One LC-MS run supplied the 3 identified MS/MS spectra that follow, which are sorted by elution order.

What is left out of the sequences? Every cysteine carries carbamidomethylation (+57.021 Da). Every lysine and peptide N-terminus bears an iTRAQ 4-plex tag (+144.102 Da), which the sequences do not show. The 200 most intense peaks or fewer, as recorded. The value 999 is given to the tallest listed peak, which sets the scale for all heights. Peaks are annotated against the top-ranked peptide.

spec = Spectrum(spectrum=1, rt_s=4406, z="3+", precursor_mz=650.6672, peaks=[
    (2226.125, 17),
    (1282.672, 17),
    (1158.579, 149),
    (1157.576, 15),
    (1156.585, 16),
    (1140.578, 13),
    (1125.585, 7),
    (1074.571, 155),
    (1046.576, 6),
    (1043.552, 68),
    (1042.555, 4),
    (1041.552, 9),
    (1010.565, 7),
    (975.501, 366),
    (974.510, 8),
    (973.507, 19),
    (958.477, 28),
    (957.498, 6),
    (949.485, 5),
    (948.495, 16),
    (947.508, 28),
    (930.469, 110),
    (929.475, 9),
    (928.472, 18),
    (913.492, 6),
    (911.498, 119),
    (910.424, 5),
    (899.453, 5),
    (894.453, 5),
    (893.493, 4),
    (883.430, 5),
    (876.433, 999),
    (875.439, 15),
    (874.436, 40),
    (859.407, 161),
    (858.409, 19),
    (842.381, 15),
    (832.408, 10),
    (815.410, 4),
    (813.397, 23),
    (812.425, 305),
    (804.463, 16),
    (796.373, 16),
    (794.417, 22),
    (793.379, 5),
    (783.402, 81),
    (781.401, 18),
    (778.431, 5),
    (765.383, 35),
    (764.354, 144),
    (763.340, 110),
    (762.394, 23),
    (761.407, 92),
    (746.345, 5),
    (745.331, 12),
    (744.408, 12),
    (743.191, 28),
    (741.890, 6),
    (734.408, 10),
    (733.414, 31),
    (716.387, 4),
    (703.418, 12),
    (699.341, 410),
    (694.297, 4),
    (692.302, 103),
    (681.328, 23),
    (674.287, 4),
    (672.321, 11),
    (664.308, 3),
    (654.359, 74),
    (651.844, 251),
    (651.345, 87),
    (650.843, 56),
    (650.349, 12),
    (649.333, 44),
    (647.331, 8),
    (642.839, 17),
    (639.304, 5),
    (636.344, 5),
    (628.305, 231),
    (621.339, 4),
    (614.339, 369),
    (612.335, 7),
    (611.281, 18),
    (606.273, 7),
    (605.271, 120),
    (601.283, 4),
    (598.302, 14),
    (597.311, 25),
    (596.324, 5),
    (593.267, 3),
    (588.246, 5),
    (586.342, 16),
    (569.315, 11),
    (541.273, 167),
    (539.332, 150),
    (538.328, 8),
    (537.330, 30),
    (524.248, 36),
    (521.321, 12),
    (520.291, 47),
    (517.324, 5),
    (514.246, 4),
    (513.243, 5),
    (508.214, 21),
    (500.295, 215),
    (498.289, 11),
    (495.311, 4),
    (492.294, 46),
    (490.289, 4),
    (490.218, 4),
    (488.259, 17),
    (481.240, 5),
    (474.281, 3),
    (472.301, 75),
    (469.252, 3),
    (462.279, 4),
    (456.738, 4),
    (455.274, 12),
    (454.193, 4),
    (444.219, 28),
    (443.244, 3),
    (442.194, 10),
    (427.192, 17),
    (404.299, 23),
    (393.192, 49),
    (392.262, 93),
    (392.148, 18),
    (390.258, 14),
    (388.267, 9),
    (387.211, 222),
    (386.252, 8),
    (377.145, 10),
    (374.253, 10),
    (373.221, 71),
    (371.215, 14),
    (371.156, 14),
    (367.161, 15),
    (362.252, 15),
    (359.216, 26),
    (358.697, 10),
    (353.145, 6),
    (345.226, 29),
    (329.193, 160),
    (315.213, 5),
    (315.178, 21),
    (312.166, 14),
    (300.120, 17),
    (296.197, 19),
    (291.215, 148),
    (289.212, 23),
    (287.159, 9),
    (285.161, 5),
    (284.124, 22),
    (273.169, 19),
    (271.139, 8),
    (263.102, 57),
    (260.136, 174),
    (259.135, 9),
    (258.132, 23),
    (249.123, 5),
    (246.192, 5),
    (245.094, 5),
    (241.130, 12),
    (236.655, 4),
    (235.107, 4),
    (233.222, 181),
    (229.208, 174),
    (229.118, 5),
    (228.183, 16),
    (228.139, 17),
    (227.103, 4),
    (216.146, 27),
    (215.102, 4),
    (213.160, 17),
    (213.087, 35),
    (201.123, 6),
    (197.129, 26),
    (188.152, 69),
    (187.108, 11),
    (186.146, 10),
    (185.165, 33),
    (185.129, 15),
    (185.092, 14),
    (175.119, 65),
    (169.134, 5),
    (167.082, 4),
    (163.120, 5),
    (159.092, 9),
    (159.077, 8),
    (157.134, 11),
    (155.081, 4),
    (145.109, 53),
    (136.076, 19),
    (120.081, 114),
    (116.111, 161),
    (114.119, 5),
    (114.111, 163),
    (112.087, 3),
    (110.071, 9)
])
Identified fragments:
y1: 175.119
y3: 393.192
y4: 508.214
y5: 605.271
y6: 692.302
y7: 763.340
b1: 216.146
b2: 273.169
b3: 387.211
b4: 500.295
b5: 614.339
b6: 761.407
b7: 876.433
b8: 975.501
b9: 1074.571
y3-CH4SO: 329.193
y4-CH4SO: 444.219
y5-CH4SO: 541.273
y5-NH3: 588.246
y6-CH4SO: 628.305
y6-H2O: 674.287
y7-CH4SO: 699.341
y7-H2O: 745.331
y8-CH4SO: 812.425
y9-CH4SO: 911.498
y10-CH4SO: 1010.565
y11-CH4SO: 1125.585
b5-H2O: 596.324
b5-NH3: 597.311
b7-NH3: 859.407
b8-H2O: 957.498
b8-NH3: 958.477
a1: 188.152
a3: 359.216
a4: 472.301
a5: 586.342
a6: 733.414
a8: 947.508
a9: 1046.576
internal IA-CO: 157.134
internal AS: 159.077
internal SP-H2O: 167.082
internal SP: 185.092
internal IA: 185.129
internal VI-CO: 185.165
internal DV-CO: 187.108
internal PD: 213.087
internal VI: 213.160
internal DV: 215.102
internal FD-CO: 235.107
internal FD: 263.102
internal PDA: 284.124
internal SPD: 300.120
internal ASPD: 371.156
internal NFD: 377.145
immonium R-NH3: 112.087
immonium F: 120.081
intact tag: 145.109
reporter: 114.111
reporter: 114.119
reporter: 116.111
y5 iso1: 606.273
Plausible peptides:
  AGNLNFDVVIASPDAM(+15.99)R (prob. 99%)

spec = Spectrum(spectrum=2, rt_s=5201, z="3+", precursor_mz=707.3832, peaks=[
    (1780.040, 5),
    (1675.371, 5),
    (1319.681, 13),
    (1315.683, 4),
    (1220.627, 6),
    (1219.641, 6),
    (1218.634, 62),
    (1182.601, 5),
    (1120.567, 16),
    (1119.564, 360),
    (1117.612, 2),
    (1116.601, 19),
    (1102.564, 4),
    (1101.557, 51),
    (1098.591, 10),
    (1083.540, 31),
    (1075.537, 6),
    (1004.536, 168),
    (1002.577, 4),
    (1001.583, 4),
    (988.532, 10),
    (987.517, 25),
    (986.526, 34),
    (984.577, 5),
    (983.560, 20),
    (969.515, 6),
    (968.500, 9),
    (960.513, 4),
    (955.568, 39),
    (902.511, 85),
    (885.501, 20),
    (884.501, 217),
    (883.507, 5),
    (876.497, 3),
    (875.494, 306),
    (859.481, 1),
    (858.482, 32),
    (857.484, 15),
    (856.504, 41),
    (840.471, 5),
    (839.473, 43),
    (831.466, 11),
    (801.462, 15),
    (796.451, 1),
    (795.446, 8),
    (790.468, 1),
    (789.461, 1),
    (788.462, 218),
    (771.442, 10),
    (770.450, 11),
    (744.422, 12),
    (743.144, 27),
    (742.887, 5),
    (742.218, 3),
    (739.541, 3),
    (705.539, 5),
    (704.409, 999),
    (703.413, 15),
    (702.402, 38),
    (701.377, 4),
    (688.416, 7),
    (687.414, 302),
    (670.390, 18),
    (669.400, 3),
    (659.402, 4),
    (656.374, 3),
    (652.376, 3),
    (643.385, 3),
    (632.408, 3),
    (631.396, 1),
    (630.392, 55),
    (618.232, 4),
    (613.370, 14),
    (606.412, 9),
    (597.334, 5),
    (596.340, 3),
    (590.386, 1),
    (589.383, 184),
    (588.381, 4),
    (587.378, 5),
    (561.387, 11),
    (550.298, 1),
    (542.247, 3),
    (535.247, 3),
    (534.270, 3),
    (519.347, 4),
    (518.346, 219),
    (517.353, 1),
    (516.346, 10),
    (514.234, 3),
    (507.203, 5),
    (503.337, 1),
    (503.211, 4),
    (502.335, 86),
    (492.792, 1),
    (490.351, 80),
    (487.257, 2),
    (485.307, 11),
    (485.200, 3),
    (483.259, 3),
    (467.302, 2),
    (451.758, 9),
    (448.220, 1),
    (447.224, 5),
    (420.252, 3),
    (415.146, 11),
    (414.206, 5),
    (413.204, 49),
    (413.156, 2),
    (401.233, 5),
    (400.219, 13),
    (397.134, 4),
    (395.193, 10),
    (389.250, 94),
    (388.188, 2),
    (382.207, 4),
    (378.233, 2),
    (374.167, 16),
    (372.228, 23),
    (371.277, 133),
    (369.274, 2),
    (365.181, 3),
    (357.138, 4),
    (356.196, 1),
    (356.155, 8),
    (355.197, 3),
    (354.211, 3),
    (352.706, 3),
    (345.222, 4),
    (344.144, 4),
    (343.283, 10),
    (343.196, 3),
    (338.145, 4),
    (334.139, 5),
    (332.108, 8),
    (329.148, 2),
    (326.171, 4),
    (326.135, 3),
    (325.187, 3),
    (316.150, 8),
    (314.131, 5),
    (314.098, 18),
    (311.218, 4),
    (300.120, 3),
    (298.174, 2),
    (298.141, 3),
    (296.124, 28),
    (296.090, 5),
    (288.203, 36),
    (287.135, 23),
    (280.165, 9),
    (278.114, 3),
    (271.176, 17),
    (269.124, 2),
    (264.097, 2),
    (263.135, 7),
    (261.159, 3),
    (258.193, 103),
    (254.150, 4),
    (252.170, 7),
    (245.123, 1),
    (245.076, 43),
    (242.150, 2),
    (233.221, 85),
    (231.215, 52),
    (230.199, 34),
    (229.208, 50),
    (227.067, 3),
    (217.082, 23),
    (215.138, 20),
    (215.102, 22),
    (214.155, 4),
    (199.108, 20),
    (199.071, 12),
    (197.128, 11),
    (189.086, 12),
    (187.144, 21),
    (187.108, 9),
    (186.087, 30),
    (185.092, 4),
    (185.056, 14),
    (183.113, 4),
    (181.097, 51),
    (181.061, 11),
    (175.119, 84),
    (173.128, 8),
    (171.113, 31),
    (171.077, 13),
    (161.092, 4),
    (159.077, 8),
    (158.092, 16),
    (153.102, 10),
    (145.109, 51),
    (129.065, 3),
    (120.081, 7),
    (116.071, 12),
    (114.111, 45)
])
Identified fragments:
y1: 175.119
y2: 288.203
y3: 389.250
y4: 502.335
y5: 630.392
y6: 687.414
y7: 788.462
y8: 875.494
y9: 1004.536
y10: 1119.564
y11: 1218.634
y12: 1319.681
b1: 258.193
b2: 371.277
b3: 518.346
b4: 589.383
b5: 704.409
b6: 801.462
b7: 902.511
b8: 1001.583
b9: 1116.601
y1-NH3: 158.092
y2-NH3: 271.176
y3-NH3: 372.228
y4-NH3: 485.307
y5-NH3: 613.370
y6-H2O: 669.400
y6-NH3: 670.390
y7-H2O: 770.450
y7-NH3: 771.442
y8-H2O: 857.484
y9-H2O: 986.526
y10-H2O: 1101.557
b7-H2O: 884.501
b8-H2O: 983.560
b9-H2O: 1098.591
a1: 230.199
a2: 343.283
a3: 490.351
a4: 561.387
precursor-H2O+++: 701.377
internal TG: 159.077
internal ST-CO: 161.092
internal ST-H2O: 171.077
internal PT-CO: 171.113
internal PT-H2O: 181.097
internal GQ: 186.087
internal VD-CO: 187.108
internal IT-CO: 187.144
internal ST: 189.086
internal IT-H2O: 197.128
internal ES-H2O: 199.071
internal PT: 199.108
internal QI-CO: 214.155
internal VD: 215.102
internal IT: 215.138
internal ES: 217.082
internal DE-H2O: 227.067
internal QI: 242.150
internal DE: 245.076
internal LF: 261.159
internal TGQ-H2O: 269.124
internal PTV-H2O: 280.165
internal TGQ: 287.135
internal TVD-H2O: 298.141
internal PTV: 298.174
internal DES-H2O: 314.098
internal TVD: 316.150
internal QIT-H2O: 325.187
internal VDE-H2O: 326.135
internal DES: 332.108
internal FAD: 334.139
internal QIT: 343.196
internal VDE: 344.144
internal STGQ: 374.167
internal TGQI: 400.219
internal DPTV: 413.204
internal LFAD: 447.224
internal PTVDE: 542.247
immonium F: 120.081
intact tag: 145.109
reporter: 114.111
internal DPTV iso1: 414.206
y4 iso1: 503.337
b3 iso1: 519.347
b4 iso1: 590.386
y5 iso1: 631.396
y6 iso1: 688.416
y7 iso1: 789.461
y7 iso2: 790.468
y8 iso1: 876.497
b7-H2O iso1: 885.501
y10-H2O iso1: 1102.564
b9 iso1: 1117.612
y10 iso1: 1120.567
y11 iso1: 1219.641
Plausible peptides:
  LLFADPTVDESTGQITLR (prob. 99%)

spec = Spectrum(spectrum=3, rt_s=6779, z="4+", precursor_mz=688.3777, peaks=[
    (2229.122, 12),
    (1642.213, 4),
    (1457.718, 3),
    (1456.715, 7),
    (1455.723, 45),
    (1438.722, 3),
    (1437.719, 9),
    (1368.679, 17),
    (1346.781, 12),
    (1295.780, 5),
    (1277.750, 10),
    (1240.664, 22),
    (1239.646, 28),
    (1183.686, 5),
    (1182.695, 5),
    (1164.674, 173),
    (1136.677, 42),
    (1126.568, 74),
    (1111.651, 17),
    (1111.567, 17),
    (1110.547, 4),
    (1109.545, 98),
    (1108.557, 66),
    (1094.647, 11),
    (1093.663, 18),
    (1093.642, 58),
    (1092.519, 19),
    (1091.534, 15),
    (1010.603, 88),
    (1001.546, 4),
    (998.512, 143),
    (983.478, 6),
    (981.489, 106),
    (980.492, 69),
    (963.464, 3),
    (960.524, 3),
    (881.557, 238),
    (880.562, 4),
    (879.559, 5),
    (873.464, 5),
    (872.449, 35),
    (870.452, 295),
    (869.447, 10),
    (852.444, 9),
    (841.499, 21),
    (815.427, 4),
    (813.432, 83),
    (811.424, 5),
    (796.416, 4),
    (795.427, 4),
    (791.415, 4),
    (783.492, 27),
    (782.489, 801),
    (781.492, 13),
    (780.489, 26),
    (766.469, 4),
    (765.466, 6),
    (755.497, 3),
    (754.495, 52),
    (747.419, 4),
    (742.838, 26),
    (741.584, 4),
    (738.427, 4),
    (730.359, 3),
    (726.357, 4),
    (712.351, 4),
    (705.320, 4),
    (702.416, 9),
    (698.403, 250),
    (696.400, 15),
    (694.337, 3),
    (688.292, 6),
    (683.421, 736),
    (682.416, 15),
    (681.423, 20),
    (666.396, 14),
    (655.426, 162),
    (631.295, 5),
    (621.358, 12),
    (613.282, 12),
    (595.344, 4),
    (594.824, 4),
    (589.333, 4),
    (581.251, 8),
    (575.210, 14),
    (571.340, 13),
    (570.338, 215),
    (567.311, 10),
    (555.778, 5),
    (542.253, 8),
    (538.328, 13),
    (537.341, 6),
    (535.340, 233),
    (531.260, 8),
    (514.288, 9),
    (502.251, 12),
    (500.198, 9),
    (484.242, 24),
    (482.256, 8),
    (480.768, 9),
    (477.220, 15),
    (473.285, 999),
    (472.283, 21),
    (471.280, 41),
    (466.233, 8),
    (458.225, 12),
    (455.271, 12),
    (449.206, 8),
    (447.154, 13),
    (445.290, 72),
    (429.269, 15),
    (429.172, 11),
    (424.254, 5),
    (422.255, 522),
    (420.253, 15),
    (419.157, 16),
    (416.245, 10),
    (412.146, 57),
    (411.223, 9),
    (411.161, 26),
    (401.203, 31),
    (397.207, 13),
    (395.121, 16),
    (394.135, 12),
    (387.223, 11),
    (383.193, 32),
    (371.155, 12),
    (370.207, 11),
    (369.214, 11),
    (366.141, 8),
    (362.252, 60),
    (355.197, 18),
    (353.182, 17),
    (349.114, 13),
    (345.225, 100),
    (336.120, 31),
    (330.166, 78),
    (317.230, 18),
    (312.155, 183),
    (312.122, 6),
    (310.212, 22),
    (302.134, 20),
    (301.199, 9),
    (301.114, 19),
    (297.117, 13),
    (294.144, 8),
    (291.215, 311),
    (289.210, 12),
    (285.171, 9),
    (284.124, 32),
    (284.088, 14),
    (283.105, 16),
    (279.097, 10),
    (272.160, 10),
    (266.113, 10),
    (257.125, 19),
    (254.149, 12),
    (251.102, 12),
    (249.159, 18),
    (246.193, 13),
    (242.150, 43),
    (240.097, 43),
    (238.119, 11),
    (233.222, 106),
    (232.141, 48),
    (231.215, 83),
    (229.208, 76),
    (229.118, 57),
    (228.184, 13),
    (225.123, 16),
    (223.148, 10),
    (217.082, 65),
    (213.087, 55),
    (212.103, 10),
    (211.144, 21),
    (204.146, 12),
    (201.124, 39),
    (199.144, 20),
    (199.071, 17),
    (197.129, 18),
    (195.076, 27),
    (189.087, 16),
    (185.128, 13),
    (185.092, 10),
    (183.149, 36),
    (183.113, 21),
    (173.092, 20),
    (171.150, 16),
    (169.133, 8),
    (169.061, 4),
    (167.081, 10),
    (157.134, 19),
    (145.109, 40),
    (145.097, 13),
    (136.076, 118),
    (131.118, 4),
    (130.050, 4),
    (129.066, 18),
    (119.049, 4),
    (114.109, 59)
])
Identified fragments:
y1: 291.215
y2: 422.255
y3: 535.340
y4: 698.403
y5: 813.432
y6: 870.452
y7: 998.512
y8: 1126.568
y9: 1239.646
y11: 1455.723
b1: 232.141
b2: 345.225
b3: 473.285
b4: 570.338
b5: 683.421
b6: 782.489
b7: 881.557
b8: 1010.603
b9: 1111.651
b10: 1182.695
b11: 1295.780
y6-H2O: 852.444
y7-H2O: 980.492
y7-NH3: 981.489
y8-H2O: 1108.557
y8-NH3: 1109.545
y11-H2O: 1437.719
y13-H2O++: 811.424
b3-H2O: 455.271
b5-NH3: 666.396
b6-NH3: 765.466
b9-H2O: 1093.642
b10-H2O: 1164.674
b11-H2O: 1277.750
a1: 204.146
a2: 317.230
a3: 445.290
a5: 655.426
a6: 754.495
internal TA-CO: 145.097
internal AI-CO: 157.134
internal VV-CO: 171.150
internal TA: 173.092
internal IS-H2O: 183.113
internal PL-CO: 183.149
internal AI: 185.128
internal SE-CO: 189.087
internal SE-H2O: 199.071
internal VV: 199.144
internal IS: 201.124
internal PL: 211.144
internal SE: 217.082
internal VE: 229.118
internal IQ: 242.150
internal DY-CO: 251.102
internal AIS-H2O: 254.149
internal QQ: 257.125
internal AIS: 272.160
internal DY: 279.097
internal ETA-H2O: 284.124
internal QGD: 301.114
internal ETA: 302.134
internal PLV: 310.212
internal VET-H2O: 312.155
internal VET: 330.166
internal GDY: 336.120
internal IQQ: 370.207
internal VETA: 401.203
internal QQGD: 429.172
internal GDYL: 449.206
internal SEIQ: 458.225
internal PLVVE: 538.328
immonium Y: 136.076
intact tag: 145.109
reporter: 114.109
b4 iso1: 571.340
a6 iso1: 755.497
b6-NH3 iso1: 766.469
b6 iso1: 783.492
b9-H2O iso1: 1094.647
y8-NH3 iso1: 1110.547
y11-H2O iso1: 1438.722
y11 iso1: 1456.715
y11 iso2: 1457.718
Plausible peptides:
  SIQPLVVETAISEIQQGDYLMK (prob. 99%)

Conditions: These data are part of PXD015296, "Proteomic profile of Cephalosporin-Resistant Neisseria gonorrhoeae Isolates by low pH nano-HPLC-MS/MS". The sample was obtained from Neisseria gonorrhoeae. Sample details: material: cells; medium: GC agar; time: 20 h growth; extract: whole-cell lysate, tryptic peptides; itraq channels: reference strain ATCC 49226 (114) and three cephalosporin-resistant clinical isolates (115, 116, 117). For digestion, trypsin was used. Instrument of acquisition: Q Exactive.